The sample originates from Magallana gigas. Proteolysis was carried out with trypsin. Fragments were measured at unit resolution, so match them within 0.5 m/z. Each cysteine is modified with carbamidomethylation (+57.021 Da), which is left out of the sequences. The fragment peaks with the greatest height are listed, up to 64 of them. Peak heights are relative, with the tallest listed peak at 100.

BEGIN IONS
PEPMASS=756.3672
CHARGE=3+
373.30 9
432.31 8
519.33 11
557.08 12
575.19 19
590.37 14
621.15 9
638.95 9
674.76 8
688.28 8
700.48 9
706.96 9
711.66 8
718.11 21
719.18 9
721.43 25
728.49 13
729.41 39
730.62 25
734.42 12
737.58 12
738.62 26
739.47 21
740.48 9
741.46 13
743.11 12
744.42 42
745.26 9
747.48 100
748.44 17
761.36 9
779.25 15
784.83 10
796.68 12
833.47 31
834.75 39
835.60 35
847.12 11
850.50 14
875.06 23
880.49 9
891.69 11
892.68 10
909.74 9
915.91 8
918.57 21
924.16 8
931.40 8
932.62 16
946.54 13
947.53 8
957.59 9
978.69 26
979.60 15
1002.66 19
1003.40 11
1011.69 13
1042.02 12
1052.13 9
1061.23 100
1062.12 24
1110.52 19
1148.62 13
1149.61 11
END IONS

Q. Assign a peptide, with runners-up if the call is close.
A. ALSMGDTAPFQSDIDQASSVVK
Confidence: almost certain

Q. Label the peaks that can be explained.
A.
| m/z | ion |
|---|---|
| 432.31 | y4 |
| 519.33 | y5 |
| 575.19 | b6 |
| 590.37 | y6 |
| 638.95 | y12^2+ |
| 729.41 | b8-18 |
| 747.48 | b8 |
| 748.44 | b8 isotope |
| 796.68 | y15^2+ |
| 833.47 | y8 |
| 847.12 | y16^2+ |
| 875.06 | b17^2+ |
| 918.57 | b18^2+ |
| 946.54 | y9 |
| 947.53 | y9 isotope |
| 1011.69 | b20^2+ |
| 1042.02 | y20^2+ |
| 1061.23 | b21^2+ |
| 1148.62 | y11 |
| 1149.61 | y11 isotope |